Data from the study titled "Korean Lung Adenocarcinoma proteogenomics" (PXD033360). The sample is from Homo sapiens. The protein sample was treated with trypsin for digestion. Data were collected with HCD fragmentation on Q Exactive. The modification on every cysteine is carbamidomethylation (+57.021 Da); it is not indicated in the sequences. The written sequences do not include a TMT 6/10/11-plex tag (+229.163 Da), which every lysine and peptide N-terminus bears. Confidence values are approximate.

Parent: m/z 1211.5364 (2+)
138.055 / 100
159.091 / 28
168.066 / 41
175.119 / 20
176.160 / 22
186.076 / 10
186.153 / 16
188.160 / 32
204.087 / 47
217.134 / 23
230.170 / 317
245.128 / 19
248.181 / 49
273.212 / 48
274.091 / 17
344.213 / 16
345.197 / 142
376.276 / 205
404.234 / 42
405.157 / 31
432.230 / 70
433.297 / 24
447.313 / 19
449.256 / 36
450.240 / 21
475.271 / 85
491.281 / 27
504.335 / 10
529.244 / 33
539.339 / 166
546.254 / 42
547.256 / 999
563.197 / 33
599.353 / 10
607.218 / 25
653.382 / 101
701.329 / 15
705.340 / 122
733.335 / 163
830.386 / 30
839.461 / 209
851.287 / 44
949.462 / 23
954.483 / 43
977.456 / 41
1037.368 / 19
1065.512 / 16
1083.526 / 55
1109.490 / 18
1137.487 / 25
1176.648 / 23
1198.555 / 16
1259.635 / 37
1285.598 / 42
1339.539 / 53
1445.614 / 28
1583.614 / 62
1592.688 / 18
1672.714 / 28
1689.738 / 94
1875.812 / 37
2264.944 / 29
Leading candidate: DSDWPFCSDEDWNYK
Reliability: confident
Mods: only the fixed ones
Molecular formula: C103[13C]8H150N22[15N]2O35S
Calculated monoisotopic mass: 2421.0625 Da
Stretches of unproven order: none
Fragment assignments: 159.09 is Imm-W, 217.13 is int PF-CO, 230.17 is tag ion, 245.13 is int PF, 345.20 is b1, 376.28 is y1, 404.23 is a2, 405.16 is int PFC, 432.23 is b2, 529.24 is b3-H2O, 539.34 is y2, 547.26 is b3, 607.22 is int PFCSD, 653.38 is y3, 705.34 is a4, 733.34 is b4, 830.39 is b5, 839.46 is y4, 949.46 is a6, 954.48 is y5, 977.46 is b6, 1065.51 is y6-H2O, 1083.53 is y6, 1109.49 is a7, 1137.49 is b7, 1198.56 is y7, 1285.60 is y8, 1339.54 is b9, 1445.61 is y9, 1583.61 is b11, 1592.69 is y10, 1672.71 is y11-NH3, 1689.74 is y11, 1875.81 is y12